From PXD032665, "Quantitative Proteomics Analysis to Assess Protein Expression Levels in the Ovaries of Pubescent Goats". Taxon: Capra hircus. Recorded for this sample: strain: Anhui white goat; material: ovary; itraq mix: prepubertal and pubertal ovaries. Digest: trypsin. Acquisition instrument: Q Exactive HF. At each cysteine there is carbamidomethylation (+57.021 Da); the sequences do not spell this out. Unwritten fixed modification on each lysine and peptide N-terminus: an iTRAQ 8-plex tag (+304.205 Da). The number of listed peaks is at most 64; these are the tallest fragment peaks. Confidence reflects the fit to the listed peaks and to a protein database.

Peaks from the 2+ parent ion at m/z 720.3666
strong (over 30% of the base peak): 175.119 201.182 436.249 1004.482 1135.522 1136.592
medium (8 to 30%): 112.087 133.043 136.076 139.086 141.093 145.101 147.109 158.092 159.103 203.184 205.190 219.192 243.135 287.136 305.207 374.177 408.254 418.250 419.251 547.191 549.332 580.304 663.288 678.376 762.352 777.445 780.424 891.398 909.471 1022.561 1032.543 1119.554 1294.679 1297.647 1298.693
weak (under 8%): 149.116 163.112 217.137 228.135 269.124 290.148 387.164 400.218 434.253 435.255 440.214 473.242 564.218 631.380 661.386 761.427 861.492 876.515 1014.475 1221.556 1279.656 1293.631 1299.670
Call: MIEVVCNDR
Confidence: confident, 99%
PTMs: only the fixed ones
Elemental formula: C52[13C]7H102N17[15N]O19S2
Precursor error: -2.0 ppm
From protein: Ubiquitin-like protein 5 (UBL5, G1DGD6)
Protein positions: 1-9
Taxon: Capra hircus
Order not fixed by the main ion series: C6-N7
Annotation:
  175.119 y1
  290.148 y2
  564.218 y4
  663.288 y5
  762.352 y6
  891.398 y7
  1004.482 y8
  436.249 b1
  549.332 b2
  678.376 b3
  777.445 b4
  876.515 b5
  158.092 y1-NH3
  387.164 y3-NH3
  547.191 y4-NH3
  408.254 a1
  112.087 imm R-NH3
  133.043 imm C(cam)
Likely interfering peptide: NLETVYLER [z=2] - y4 580.304, y6 780.424, b5 861.492, y7 909.471